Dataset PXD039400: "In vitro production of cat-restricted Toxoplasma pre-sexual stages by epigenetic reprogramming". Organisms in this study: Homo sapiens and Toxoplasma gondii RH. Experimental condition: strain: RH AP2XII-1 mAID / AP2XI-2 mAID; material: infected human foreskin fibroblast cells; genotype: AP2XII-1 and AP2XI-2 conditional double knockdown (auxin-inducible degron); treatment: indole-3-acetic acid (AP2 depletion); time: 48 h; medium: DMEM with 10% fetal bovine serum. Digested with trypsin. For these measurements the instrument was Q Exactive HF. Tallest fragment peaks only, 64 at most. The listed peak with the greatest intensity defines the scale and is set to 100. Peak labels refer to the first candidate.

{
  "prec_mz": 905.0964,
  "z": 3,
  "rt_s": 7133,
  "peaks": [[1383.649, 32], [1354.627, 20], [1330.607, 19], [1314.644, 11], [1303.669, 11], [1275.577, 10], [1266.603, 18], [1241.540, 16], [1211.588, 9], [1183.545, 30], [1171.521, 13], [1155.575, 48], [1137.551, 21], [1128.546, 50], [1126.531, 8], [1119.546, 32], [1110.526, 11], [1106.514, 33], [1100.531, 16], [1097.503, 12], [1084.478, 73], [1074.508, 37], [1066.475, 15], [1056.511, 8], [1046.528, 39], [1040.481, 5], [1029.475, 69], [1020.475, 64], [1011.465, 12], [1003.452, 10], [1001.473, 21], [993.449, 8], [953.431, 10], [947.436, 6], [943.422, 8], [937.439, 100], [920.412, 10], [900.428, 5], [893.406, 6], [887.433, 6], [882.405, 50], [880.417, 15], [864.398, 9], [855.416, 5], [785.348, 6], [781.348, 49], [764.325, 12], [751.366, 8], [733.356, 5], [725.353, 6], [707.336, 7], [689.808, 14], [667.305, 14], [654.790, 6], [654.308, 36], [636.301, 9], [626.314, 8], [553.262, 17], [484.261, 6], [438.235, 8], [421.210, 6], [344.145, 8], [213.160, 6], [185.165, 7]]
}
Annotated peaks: 438.24 y3, 553.26 y4, 667.31 y5, 781.35 y6, 880.42 y7, 937.44 y8, 1084.48 y9, 1183.55 y10, 1330.61 y11, 1106.51 y19²⁺, 213.16 b2, 1155.58 b11, 421.21 y3-NH3, 764.33 y6-NH3, 920.41 y8-NH3, 1020.48 y9-CH4SO, 1119.55 y10-CH4SO, 1074.51 y19-CH4SO²⁺, 1097.50 y19-H2O²⁺, 484.26 b5-H2O, 1275.58 b23-NH3²⁺, 185.17 a2, 654.31 int(PPKDDT)
Peptide: VIMSAPPKDDTPMFVM(ox)GVNNDQYK, 0.99
PTMs: oxidation on M16
Calculated mass: 2712.2597 Da
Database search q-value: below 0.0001
Stretches of unproven order: V1-I2, M3-A5, P6-T11, P12-M13, Q22-K24